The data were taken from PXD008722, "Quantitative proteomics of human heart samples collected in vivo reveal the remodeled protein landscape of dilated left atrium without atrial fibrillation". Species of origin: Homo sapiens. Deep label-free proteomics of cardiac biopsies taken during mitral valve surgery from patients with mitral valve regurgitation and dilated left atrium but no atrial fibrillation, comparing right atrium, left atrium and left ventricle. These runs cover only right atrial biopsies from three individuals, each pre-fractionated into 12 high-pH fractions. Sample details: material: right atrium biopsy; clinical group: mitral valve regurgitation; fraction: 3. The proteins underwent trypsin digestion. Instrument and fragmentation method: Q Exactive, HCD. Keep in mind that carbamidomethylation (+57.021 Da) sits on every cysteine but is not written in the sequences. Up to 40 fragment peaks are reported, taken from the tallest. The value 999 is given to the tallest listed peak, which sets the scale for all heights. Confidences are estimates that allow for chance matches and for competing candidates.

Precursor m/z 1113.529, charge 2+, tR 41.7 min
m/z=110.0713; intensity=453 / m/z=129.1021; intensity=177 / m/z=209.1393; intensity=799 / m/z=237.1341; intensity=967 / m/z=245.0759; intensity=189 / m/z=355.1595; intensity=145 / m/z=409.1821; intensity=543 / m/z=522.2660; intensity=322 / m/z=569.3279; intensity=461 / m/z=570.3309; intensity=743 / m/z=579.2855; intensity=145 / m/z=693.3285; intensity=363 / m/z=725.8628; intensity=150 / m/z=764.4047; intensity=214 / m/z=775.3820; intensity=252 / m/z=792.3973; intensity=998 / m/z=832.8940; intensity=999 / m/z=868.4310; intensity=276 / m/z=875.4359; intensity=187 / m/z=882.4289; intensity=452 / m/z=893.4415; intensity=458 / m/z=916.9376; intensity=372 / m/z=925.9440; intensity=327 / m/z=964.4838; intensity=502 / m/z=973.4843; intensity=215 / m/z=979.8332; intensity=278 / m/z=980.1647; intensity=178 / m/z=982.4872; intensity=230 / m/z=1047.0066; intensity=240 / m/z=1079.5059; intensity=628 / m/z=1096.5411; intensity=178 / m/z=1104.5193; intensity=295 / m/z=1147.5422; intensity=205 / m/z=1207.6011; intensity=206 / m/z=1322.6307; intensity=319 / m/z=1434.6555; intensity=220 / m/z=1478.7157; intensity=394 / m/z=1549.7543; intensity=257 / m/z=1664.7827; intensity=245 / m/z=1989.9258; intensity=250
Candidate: HVGDLGNVTADKDGVADVSIED
Confidence: 99%
Modified residues: none; Molecular formula: C92H148N26O38; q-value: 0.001; Observed mass: 2225.043 Da
Matched peaks:
mz,ion
110.0713,H immonium
209.1393,a2
237.1341,b2
245.0759,y2-H2O
409.1821,b4
522.2660,b5
579.2855,b6
693.3285,b7
764.4047,a8
775.3820,b16++
792.3973,b8
832.8940,b17++
875.4359,b9-H2O
882.4289,b18++
893.4415,b9
916.9376,b19-H2O++
925.9440,b19++
964.4838,b10
973.4843,b20-H2O++
982.4872,b20++
1047.0066,b21++
1079.5059,b11
1104.5193,p-H2O++
1147.5422,y11
1207.6011,b12
1322.6307,b13
1434.6555,y14
1478.7157,b15
1549.7543,b16
1664.7827,b17
1989.9258,y20